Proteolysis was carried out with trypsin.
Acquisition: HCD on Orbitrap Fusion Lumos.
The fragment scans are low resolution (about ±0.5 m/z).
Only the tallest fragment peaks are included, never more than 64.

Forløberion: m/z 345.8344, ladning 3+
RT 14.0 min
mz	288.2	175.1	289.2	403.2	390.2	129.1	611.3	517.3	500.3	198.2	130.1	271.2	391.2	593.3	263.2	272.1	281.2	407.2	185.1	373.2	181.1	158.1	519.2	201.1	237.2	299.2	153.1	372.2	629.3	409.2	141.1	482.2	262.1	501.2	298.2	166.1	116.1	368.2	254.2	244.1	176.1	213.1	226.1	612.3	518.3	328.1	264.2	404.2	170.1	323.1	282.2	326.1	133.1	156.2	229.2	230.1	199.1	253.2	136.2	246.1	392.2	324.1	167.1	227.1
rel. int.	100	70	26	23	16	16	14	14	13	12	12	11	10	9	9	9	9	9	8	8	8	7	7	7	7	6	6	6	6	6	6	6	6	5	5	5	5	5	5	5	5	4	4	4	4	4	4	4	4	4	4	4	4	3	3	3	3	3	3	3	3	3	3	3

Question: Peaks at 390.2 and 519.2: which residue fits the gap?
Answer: Taking the difference yields 129.0, in agreement with glutamate (E), residue mass 129.0.

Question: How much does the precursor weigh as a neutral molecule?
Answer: With 1.00728 as the proton mass, (m/z − 1.00728) × 3 = 1034.481 Da.

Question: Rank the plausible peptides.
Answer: KC[Carbamidomethyl]TENDIR
Estimated confidence: 99%

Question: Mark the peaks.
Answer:
  175.1 y1
  271.2 b2-18 or y2-17
  288.2 y2
  372.2 b3-18
  373.2 b3-17
  390.2 b3
  403.2 y3
  404.2 y3 iso1
  500.3 y4-17
  517.3 y4
  518.3 y4 iso1
  519.2 b4

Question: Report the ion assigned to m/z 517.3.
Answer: Assignment for m/z 517.3: y4, i.e. the last 4 residues (NDIR), charge 1+.

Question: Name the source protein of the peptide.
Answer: CUGBP Elav-like family member 1 (CELF1, Q92879), residues 118 to 125.

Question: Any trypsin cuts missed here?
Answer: 1, located after K1.

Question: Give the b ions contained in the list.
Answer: b3 and b4.